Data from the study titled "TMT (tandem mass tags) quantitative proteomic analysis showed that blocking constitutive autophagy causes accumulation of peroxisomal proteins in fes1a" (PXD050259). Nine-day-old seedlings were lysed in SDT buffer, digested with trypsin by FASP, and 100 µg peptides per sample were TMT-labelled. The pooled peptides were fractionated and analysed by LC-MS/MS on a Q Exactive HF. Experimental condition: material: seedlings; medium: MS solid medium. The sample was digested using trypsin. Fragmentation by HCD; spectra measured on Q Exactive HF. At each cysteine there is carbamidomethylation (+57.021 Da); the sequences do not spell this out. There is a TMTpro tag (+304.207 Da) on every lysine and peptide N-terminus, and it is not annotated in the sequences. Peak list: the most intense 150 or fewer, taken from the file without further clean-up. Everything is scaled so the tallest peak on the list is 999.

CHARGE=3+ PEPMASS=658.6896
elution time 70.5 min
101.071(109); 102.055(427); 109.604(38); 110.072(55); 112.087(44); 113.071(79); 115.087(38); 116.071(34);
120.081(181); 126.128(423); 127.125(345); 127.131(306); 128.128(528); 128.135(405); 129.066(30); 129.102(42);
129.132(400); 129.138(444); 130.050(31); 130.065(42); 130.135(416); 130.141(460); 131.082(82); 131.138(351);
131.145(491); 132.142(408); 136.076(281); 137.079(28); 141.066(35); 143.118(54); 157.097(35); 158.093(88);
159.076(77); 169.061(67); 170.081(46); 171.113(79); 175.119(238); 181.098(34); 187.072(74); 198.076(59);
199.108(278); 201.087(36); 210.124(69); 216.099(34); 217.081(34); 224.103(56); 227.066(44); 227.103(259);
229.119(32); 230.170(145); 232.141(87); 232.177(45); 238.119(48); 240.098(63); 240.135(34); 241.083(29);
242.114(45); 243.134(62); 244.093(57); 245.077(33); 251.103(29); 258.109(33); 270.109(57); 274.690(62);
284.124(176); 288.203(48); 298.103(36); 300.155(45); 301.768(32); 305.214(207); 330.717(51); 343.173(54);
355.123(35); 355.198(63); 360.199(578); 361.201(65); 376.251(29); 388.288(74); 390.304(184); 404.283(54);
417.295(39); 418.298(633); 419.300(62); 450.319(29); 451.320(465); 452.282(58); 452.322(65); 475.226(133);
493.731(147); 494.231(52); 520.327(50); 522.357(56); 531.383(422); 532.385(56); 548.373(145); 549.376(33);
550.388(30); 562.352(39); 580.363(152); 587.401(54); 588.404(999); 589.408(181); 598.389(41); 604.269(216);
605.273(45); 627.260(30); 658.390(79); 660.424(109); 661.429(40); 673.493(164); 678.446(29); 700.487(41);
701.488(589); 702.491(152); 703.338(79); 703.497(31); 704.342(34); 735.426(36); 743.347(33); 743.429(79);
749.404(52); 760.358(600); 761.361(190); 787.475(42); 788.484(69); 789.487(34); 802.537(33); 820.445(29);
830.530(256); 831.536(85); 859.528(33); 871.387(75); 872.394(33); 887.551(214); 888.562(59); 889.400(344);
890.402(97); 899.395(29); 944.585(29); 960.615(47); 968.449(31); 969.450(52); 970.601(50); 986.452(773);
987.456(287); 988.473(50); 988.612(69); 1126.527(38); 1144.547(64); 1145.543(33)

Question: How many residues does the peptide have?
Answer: Number of residues: 16.

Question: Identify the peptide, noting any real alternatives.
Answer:
* ILGLEGTPEGVEDQGR (0.99)

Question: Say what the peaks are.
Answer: Q immonium at 101.071 | E immonium at 102.055 | R-NH3 immonium at 112.087 | tag reporter at 126.128 | tag reporter at 127.125 | tag reporter at 127.131 | tag reporter at 128.128 | tag reporter at 128.135 | int. GV-CO at 129.102 | tag reporter at 129.132 | tag reporter at 129.138 | tag reporter at 130.135 | tag reporter at 130.141 | int. GT-CO at 131.082 | tag reporter at 131.138 | tag reporter at 131.145 | tag reporter at 132.142 | int. GT-H2O at 141.066 | int. LG-CO at 143.118 | int. GV at 157.097 | y1-NH3 at 158.093 | int. GT at 159.076 | int. EG-H2O at 169.061 | int. LG at 171.113 | y1 at 175.119 | int. TP-H2O at 181.098 | int. EG at 187.072 | int. TP at 199.108 | int. DQ-CO at 216.099 | int. ED-CO at 217.081 | int. ED-H2O at 227.066 | int. PE at 227.103 | int. VE at 229.119 | y2 at 232.141 | y4++ at 238.119 | int. LE at 243.134 | int. DQ at 244.093 | int. ED at 245.077 | int. PEG at 284.124 | int. GLE at 300.155 | tag ion at 305.214 | y3-NH3 at 343.173 | y3 at 360.199 | y3 isotope at 361.201 | a1 at 390.304 | b1 at 418.298 | b1 isotope at 419.300 | y4 at 475.226 | y9++ at 493.731 | y9++ isotope at 494.231 | b2 at 531.383 | b2 isotope at 532.385 | b3 at 588.404 | b3 isotope at 589.408 | y5 at 604.269 | y5 isotope at 605.273 | int. PEGVED at 627.260 | a4 at 673.493 | b4 at 701.488 | b4 isotope at 702.491 | y6 at 703.338 | b4 2nd isotope at 703.497 | y6 isotope at 704.342 | y7 at 760.358 | y7 isotope at 761.361 | a5 at 802.537 | b5 at 830.530 | b5 isotope at 831.536 | y8-H2O at 871.387 | y8-H2O isotope at 872.394 | b6 at 887.551 | b6 isotope at 888.562 | y8 at 889.400 | y8 isotope at 890.402 | y9-H2O at 968.449 | y9 at 986.452 | y9 isotope at 987.456

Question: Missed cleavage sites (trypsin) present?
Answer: Count: 0.

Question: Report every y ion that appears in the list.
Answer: y1, y2, y3, y4, y5, y6, y7, y8 and y9.

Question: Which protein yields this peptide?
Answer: Alpha,alpha-trehalose-phosphate synthase [UDP-forming] 1 (TPS1, Q9SYM4), residues 307 to 322 (not unique: other genes encoding it, 2).

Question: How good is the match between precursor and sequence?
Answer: Theoretical m/z 658.6870; mass error +4.0 ppm.